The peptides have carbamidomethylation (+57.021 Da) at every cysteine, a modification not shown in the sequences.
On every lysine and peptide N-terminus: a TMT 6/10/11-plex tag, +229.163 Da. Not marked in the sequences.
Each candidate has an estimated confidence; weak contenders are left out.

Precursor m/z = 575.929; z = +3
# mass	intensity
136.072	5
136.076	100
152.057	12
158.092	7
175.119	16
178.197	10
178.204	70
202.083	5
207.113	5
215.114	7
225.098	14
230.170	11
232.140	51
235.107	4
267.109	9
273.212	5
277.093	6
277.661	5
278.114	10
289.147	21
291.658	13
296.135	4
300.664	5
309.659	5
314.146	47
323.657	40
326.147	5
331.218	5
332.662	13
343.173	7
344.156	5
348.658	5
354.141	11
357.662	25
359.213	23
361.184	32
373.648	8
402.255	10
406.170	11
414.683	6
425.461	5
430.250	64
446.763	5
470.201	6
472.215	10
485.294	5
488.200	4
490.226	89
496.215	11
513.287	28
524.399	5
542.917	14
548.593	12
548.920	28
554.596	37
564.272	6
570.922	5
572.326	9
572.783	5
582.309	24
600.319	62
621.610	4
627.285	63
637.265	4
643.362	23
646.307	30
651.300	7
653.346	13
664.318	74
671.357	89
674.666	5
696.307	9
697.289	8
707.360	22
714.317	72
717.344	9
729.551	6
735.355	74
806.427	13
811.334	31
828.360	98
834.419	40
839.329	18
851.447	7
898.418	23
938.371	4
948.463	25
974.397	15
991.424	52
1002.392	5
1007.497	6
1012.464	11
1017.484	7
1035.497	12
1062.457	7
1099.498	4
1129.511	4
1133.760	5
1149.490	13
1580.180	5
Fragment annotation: imm Y = 136.076 | y(7)+ = 828.360 | y(4)+ = 490.226 | b(5)-CH4SO+ = 671.357 | b(5)+ = 735.355 | b(4)+ = 664.318 | y(6)+ = 714.317 | b(2)+ = 430.250 | y(5)+ = 627.285 | b(4)-CH4SO+ = 600.319 | y(8)+ = 991.424 | y(2)+ = 232.140 | y(5)++ = 314.146 | b(6)-CH4SO+ = 834.419 | precursor-CH4SO+++ = 554.596 | y(3)+ = 361.184 | y(7)-NH3+ = 811.334 | b(4)-H2O+ = 646.307 | b(3)-CH4SO+ = 513.287 | y(6)++ = 357.662 | b(7)-CH4SO+ = 948.463 | b(1)+ = 359.213 | b(6)+ = 898.418 | a(5)+ = 707.360 | y(1)+ = 175.119 | y(8)-NH3+ = 974.397 | int(SH) = 225.098 | y(10)+ = 1149.490 | b(8)-CH4SO+ = 1035.497 | y(7)-NH3++ = 406.170 | b(7)+ = 1012.464 | int(SHE) = 354.141 | tag ion = 230.170 | y(8)++ = 496.215 | a(2)+ = 402.255 | int(YN) = 278.114 | y(4)-H2O+ = 472.215 | y(6)-H2O+ = 696.307 | b(5)-H2O+ = 717.344 | int(HE) = 267.109 | y(6)-NH3+ = 697.289 | y(1)-NH3+ = 158.092 | y(2)-NH3+ = 215.114 | y(9)+ = 1062.457 | y(3)-H2O+ = 343.173 | y(7)++ = 414.683 | int(AY-CO) = 207.113 | a(1)+ = 331.218 | y(3)-NH3+ = 344.156 | y(6)-H2O++ = 348.658 | int(NS) = 202.083 | b(8)+ = 1099.498 | int(AY) = 235.107
Rank 1: EAM(ox)SAYNSHEEGR
How sure: 0.99
Molecular formula: C67[13C]4H109N20[15N]O27S | Theoretical neutral mass: 1724.7627 Da | Intensity explained: 75% | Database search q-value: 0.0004 | Precursor neutral mass: 1724.765 Da | Order taken from the database: none

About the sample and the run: The specimen is from Mus musculus. Sample conditions: run type: fraction series; material: liver; genotype: Hlcs floxed; time: 24 h fasted; tmt mix: eGFP-injected control and iCre-injected Hlcs liver knockout; fraction: 19. The proteins were cleaved with trypsin. These are HCD spectra acquired on Orbitrap Fusion Lumos.